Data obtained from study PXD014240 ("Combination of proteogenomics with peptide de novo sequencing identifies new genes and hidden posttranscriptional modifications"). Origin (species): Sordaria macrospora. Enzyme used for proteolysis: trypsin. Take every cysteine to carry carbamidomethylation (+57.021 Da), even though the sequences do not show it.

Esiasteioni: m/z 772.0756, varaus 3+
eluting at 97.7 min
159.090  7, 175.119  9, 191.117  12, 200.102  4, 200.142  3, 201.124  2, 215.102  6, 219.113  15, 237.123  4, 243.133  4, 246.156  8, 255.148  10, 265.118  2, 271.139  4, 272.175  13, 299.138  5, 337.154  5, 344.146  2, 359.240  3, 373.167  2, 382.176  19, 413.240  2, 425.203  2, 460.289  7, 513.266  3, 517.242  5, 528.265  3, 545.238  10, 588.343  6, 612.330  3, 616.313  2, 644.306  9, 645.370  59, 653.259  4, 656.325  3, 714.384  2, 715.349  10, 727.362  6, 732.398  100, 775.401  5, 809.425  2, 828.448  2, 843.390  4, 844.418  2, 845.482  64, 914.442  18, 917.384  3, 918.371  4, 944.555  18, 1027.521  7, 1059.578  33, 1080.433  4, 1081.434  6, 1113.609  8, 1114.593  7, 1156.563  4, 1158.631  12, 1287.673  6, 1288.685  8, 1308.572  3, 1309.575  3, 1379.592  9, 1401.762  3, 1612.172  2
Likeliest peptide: AFYYVAQALEVDVLSGQTLAR (prob. 0.99)
Calculated monoisotopic mass: 2313.2005 Da
Mass error: +1.9 ppm
Explained intensity: 78%
Backbone bonds with an ion: 19 of 20
Source protein: Importin N-terminal domain-containing protein (SMACR_03526, A0A8S9A677)
Protein's organism: Sordaria macrospora
Precursor neutral mass: 2313.205 Da
Stretches of unproven order: A1-F2
Ion assignments: y1 (175.119) | a2 (191.117) | int. AQ (200.102) | int. LS (201.124) | int. VD (215.102) | b2 (219.113) | int. LE (243.133) | y2 (246.156) | int. AQA (271.139) | int. EVD (344.146) | y3 (359.240) | b3 (382.176) | int. ALEV (413.240) | y4 (460.289) | a4 (517.242) | b4 (545.238) | y5 (588.343) | a5 (616.313) | b5 (644.306) | y6 (645.370) | y7-18 (714.384) | b6 (715.349) | y7 (732.398) | y8-17 (828.448) | b7 (843.390) | y8 (845.482) | b8 (914.442) | y9 (944.555) | b9 (1027.521) | y10 (1059.578) | b10 (1156.563) | y11 (1158.631) | y12 (1287.673) | y12 isotope (1288.685)